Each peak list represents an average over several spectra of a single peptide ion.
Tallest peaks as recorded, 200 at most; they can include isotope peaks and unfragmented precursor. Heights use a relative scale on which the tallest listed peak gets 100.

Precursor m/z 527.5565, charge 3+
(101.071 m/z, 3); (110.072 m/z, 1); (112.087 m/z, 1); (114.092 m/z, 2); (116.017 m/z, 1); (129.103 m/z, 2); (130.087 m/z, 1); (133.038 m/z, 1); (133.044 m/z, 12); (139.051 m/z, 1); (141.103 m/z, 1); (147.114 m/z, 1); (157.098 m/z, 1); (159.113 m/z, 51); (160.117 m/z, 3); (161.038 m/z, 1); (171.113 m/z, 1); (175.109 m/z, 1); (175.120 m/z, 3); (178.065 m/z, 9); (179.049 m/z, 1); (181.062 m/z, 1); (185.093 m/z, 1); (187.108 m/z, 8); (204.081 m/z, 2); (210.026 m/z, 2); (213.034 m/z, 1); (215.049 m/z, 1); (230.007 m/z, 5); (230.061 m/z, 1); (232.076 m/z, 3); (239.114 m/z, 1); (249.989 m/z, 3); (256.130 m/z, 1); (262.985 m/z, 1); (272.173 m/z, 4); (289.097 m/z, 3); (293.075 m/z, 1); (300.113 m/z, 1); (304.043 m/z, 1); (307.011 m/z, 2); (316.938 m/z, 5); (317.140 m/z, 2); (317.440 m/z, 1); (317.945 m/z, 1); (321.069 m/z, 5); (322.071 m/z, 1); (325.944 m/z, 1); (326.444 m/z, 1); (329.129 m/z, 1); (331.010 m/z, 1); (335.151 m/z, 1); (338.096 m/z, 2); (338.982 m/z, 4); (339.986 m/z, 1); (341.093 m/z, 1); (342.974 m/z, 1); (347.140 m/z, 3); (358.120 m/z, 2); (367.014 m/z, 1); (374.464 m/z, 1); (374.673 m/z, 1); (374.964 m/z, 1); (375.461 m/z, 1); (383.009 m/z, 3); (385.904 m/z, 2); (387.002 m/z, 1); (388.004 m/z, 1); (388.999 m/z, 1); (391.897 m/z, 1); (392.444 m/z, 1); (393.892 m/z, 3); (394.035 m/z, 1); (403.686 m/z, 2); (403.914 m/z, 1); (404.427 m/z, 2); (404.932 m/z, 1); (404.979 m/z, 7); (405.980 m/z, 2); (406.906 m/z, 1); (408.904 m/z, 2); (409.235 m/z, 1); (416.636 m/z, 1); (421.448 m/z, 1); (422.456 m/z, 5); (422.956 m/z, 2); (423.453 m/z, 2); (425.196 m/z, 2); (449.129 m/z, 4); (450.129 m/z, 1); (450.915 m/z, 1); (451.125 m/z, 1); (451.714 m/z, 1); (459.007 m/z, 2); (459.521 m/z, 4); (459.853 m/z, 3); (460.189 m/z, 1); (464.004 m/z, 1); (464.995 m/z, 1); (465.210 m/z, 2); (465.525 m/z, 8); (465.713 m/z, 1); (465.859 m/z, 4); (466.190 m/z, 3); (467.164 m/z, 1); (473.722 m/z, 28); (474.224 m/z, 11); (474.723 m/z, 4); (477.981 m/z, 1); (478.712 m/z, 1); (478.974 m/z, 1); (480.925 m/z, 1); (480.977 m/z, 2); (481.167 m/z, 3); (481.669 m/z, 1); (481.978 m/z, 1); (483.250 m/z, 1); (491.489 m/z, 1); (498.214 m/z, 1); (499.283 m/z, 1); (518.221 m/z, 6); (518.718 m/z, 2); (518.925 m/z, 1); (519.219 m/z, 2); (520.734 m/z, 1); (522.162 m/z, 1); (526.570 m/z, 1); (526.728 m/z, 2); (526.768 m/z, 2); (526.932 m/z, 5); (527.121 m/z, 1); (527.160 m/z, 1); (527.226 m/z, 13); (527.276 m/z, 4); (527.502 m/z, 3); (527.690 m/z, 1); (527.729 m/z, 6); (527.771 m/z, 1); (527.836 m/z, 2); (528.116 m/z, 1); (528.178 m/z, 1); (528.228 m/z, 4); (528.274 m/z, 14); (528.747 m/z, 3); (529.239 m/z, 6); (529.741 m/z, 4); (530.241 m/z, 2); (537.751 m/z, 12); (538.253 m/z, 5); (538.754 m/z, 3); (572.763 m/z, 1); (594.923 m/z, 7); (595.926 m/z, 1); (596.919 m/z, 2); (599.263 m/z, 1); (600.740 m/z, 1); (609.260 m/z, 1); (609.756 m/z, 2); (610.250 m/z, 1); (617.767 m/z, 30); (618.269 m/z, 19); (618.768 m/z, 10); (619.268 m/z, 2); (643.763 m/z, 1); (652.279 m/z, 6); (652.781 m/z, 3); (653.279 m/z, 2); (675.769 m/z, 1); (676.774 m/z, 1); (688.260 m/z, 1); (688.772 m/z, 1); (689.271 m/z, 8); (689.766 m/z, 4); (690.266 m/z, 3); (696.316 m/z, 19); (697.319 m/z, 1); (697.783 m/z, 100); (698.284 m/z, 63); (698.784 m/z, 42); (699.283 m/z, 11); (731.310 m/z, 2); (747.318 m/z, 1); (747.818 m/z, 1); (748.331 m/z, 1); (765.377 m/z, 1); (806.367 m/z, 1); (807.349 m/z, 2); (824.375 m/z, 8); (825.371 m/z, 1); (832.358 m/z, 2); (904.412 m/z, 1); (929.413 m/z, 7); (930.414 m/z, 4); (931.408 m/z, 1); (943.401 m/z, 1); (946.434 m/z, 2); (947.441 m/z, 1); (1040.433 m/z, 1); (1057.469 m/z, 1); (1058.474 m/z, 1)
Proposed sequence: SVC(cam)C(cam)QPTC(cam)C(cam)RPR (very high)
Elemental formula: C59H101N23O20S4
Intensity explained: 66%
Residues the ladder does not order: C8-R10
Annotation:
y1+ 175.120
y2+ 272.173
y5+ 748.331
y5++ 374.673
y6++ 425.196
y7+ 946.434
y7++ 473.722
y8++ 537.751
y9++ 617.767
y10++ 697.783
y10+++ 465.525
y11++ 747.318
b2+ 187.108
b3+ 347.140
y5-NH3+ 731.310
y6-NH3+ 832.358
y7-NH3+ 929.413
y7-NH3++ 465.210
y8-NH3+ 1057.469
y8-NH3++ 529.239
y9-NH3++ 609.260
y10-H2O++ 688.772
y10-NH3++ 689.271
b3-H2O+ 329.129
a2+ 159.113
internal C(cam)Q 289.097
internal C(cam)C(cam)-CO 293.075
internal C(cam)R 317.140
internal C(cam)C(cam) 321.069
internal C(cam)C(cam)Q 449.129
Q immonium 101.071
R-NH3 immonium 112.087
C(cam) immonium 133.044
a2+ 13C 160.117
internal C(cam)C(cam) 13C 322.071
internal C(cam)C(cam)Q 13C 450.129
y7-NH3++ 13C 465.713
y10+++ 13C 465.859
y10+++ 13C2 466.190
y7++ 13C 474.224
y7++ 13C2 474.723
y8-NH3++ 13C 529.741
y8-NH3++ 13C2 530.241
y8++ 13C 538.253
y8++ 13C2 538.754
y9-NH3++ 13C 609.756
y9-NH3++ 13C2 610.250
y9++ 13C 618.269
y9++ 13C2 618.768
y9++ 13C3 619.268
y10-NH3++ 13C 689.766
y10-NH3++ 13C2 690.266
y10++ 13C 698.284
y10++ 13C2 698.784
y10++ 13C3 699.283
y11++ 13C 747.818
y7-NH3+ 13C 930.414
y7-NH3+ 13C2 931.408
y7+ 13C 947.441
y8-NH3+ 13C 1058.474

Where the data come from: The sample is from Homo sapiens. Fragmentation used: HCD.